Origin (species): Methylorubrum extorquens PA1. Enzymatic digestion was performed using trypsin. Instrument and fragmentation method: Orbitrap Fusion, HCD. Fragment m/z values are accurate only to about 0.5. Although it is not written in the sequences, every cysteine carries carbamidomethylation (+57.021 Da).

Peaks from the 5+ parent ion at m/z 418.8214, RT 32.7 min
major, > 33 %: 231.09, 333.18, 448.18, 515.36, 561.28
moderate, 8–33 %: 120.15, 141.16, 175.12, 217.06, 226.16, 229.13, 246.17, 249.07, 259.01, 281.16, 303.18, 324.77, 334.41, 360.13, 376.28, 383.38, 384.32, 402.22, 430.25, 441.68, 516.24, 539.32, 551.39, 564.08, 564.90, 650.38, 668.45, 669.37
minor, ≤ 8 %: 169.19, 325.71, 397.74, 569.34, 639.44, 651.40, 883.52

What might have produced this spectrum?
VTSHGSVPAGAPFDVEHVRK 98%

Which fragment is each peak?
303.18 -> y2+, 402.22 -> y3+, 539.32 -> y4+, 668.45 -> y5+, 441.68 -> y7++, 515.36 -> y8++, 569.34 -> b6+, 383.38 -> b8++, 551.39 -> b6-H2O+, 384.32 -> y3-H2O+ or y6++, 564.08 -> y9++ or b17+++, 650.38 -> b7-H2O+ or y5-H2O+, 120.15 -> imm. F, 669.37 -> y5+ 13C